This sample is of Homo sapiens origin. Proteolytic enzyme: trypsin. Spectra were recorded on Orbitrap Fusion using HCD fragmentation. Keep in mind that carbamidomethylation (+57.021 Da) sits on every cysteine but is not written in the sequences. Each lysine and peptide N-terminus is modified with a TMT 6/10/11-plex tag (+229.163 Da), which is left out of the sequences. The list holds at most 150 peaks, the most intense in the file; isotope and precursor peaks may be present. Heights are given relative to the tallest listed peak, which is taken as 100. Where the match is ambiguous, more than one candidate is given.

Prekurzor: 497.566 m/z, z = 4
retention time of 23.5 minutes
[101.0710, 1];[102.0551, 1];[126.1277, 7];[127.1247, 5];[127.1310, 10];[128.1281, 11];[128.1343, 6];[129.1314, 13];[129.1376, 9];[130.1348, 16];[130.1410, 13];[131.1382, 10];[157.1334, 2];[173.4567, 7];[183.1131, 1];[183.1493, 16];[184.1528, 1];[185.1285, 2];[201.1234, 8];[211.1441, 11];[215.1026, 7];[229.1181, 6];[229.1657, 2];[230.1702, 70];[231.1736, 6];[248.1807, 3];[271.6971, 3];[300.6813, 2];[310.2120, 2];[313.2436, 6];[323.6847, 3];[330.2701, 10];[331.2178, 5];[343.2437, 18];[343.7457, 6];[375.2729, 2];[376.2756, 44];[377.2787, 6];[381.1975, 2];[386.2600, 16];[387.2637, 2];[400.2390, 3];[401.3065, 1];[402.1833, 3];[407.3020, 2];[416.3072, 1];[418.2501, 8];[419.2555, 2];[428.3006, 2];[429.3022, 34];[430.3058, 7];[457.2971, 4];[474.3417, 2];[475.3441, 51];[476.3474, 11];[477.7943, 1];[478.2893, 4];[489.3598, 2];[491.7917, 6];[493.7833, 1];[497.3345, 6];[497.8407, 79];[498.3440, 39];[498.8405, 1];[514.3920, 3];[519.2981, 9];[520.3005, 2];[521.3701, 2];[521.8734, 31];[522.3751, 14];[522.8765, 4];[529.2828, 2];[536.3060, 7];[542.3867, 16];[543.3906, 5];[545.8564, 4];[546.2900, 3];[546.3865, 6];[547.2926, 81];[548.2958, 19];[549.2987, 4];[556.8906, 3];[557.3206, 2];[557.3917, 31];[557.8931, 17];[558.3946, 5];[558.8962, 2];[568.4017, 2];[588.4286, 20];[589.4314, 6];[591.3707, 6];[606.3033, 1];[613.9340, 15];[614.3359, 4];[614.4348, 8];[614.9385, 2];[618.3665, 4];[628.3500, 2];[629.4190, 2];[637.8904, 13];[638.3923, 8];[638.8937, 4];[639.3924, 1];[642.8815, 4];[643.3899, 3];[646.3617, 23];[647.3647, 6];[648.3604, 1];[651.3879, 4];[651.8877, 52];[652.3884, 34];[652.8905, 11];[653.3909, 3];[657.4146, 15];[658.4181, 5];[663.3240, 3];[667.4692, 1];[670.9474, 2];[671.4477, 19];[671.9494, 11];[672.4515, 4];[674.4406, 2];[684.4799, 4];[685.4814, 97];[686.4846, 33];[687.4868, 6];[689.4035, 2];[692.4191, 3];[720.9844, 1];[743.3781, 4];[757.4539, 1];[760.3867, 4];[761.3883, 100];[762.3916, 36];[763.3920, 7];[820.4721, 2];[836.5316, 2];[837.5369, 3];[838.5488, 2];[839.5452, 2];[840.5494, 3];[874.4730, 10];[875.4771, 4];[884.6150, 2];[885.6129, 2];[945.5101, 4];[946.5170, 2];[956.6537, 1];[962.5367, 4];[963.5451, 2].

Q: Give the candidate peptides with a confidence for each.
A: TSEVDLAKPLVK
Match confidence: 99%

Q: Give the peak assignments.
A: 102.0551 immonium E, 126.1277 reporter, 127.1247 reporter, 127.1310 reporter, 128.1281 reporter, 128.1343 reporter, 129.1314 reporter, 129.1376 reporter, 130.1348 reporter, 130.1410 reporter, 131.1382 reporter, 157.1334 int(LA-CO), 183.1493 int(PL-CO), 184.1528 int(PL-CO) isotope, 185.1285 int(LA), 201.1234 int(EV-CO), 211.1441 int(PL), 215.1026 int(VD), 229.1181 int(EV), 230.1702 cleaved tag, 231.1736 cleaved tag isotope, 310.2120 int(PLV), 331.2178 b1, 343.2437 y4++, 343.7457 y4++ isotope, 376.2756 y1, 377.2787 y1 isotope, 400.2390 b2-H2O, 401.3065 int(AK-CO), 418.2501 b2, 419.2555 b2 isotope, 429.3022 int(AK), 430.3058 int(AK) isotope, 475.3441 y2, 476.3474 y2 isotope, 519.2981 a3, 520.3005 a3 isotope, 521.8734 y5++, 522.3751 y5++ isotope, 522.8765 y5++ 2nd isotope, 529.2828 b3-H2O, 542.3867 int(LAK), 543.3906 int(LAK) isotope, 547.2926 b3, 548.2958 b3 isotope, 549.2987 b3 2nd isotope, 557.3917 y6++, 557.8931 y6++ isotope, 558.3946 y6++ 2nd isotope, 558.8962 y6++ 3rd isotope, 568.4017 int(KPL), 588.4286 y3, 589.4314 y3 isotope, 613.9340 y7++, 614.4348 y7++ isotope, 614.9385 y7++ 2nd isotope, 618.3665 a4, 628.3500 b4-H2O, 642.8815 b8-H2O++, 646.3617 b4, 647.3647 b4 isotope, 651.8877 b8++, 652.3884 b8++ isotope, 652.8905 b8++ 2nd isotope, 653.3909 b8++ 3rd isotope, 657.4146 int(DLAK), 658.4181 int(DLAK) isotope, 667.4692 y4-H2O, 671.4477 y8++, 671.9494 y8++ isotope, 672.4515 y8++ 2nd isotope, 685.4814 y4, 686.4846 y4 isotope, 687.4868 y4 2nd isotope, 720.9844 y9++, 743.3781 b5-H2O, 761.3883 b5, 762.3916 b5 isotope, 763.3920 b5 2nd isotope, 874.4730 b6, 875.4771 b6 isotope, 945.5101 b7, 946.5170 b7 isotope

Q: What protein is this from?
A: Programmed cell death 6-interacting protein (PDCD6IP, Q8WUM4), residues 12 to 23.

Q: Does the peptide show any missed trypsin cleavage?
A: No.

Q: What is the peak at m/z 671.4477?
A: m/z 671.4477 is identified as y8++, representing the last 8 residues (DLAKPLVK), charge 2+.

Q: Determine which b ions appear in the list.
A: b1, b2, b3, b4, b5, b6, b7 and b8.